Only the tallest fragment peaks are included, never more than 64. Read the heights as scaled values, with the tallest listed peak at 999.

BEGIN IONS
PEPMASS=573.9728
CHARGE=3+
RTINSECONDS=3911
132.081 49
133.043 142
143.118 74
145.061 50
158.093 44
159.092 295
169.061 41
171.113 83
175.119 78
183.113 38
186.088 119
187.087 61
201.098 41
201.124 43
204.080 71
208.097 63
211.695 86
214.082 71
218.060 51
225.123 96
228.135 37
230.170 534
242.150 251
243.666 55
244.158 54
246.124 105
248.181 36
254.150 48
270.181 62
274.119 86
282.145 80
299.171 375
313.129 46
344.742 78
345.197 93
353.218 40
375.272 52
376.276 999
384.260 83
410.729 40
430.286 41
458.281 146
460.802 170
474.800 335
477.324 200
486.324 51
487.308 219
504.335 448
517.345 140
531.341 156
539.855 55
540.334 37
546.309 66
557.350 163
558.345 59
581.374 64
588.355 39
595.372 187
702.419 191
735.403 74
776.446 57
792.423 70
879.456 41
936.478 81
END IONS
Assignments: [(376.276, "y1+ +K[TMT6plex]"), (504.335, "y2+ +Q"), (735.403, "y4+ +C[Carbamidomethyl]A"), (792.423, "y5+ +G"), (879.456, "y6+ +S"), (936.478, "y7+ +G"), (242.150, "b2+ +LQ"), (299.171, "b3+ +G"), (486.324, "y2-H2O+"), (487.308, "y2-NH3+"), (244.158, "y2-NH3++"), (558.345, "y3-NH3+"), (225.123, "b2-NH3+"), (282.145, "b3-NH3+"), (143.118, "int. GI-CO"), (145.061, "int. GS"), (158.093, "int. QG-CO"), (171.113, "int. GI"), (186.088, "int. QG"), (218.060, "int. GC[Carbamidomethyl]"), (246.124, "int. SW-CO"), (270.181, "int. GIV"), (274.119, "int. SW"), (133.043, "immonium C(cam)"), (159.092, "immonium W"), (230.170, "tag ion")]
Sequence: LQGIVSWGSGC[Carbamidomethyl]AQK[TMT6plex]
Probability correct: 0.99
Mass error: -0.6 ppm
Share of listed intensity explained: 58%
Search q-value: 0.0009
Source protein: Serine protease 1 (PRSS1, P00760)
Position in protein: 210-223
Measured neutral mass: 1718.897 Da
Residues the ladder does not order: L1-Q2, I4-W7, C11-A12

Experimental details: This sample is of Mus musculus origin. Experimental condition: material: liver. Peptides were generated by digestion with trypsin. Acquisition was done on Q Exactive HF.